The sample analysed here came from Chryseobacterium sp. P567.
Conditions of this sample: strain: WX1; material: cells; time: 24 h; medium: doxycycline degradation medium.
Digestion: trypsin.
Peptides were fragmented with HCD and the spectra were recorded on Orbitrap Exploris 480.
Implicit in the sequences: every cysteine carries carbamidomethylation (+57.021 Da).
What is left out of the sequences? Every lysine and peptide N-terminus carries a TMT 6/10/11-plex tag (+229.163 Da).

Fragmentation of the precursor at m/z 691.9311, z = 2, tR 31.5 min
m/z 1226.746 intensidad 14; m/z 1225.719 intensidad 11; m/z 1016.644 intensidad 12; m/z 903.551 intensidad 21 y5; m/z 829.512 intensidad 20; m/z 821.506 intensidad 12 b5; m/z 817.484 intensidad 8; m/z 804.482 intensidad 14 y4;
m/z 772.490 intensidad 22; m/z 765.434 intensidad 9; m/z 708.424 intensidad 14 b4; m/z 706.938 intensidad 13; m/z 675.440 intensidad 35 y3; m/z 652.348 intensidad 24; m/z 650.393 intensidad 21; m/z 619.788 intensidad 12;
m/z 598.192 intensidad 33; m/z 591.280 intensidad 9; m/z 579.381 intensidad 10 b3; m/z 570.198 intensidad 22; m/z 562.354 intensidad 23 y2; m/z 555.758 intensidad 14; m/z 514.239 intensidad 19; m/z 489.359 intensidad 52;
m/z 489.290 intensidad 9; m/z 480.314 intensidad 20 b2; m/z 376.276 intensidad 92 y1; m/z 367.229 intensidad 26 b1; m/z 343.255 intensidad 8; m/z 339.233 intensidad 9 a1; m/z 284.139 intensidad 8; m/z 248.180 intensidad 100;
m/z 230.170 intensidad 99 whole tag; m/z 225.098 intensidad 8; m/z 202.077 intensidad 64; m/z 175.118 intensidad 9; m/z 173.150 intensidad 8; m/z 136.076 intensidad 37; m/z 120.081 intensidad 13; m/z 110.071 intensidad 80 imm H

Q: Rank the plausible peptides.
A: HIVEIWK
Estimated confidence: 0.99

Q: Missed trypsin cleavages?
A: Missed cleavages: none.

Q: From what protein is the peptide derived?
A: Deoxyhypusine synthase (EU348_06370, A0A411DKD4, Chryseobacterium indologenes), residues 129 to 135 (shared; other genes: 2).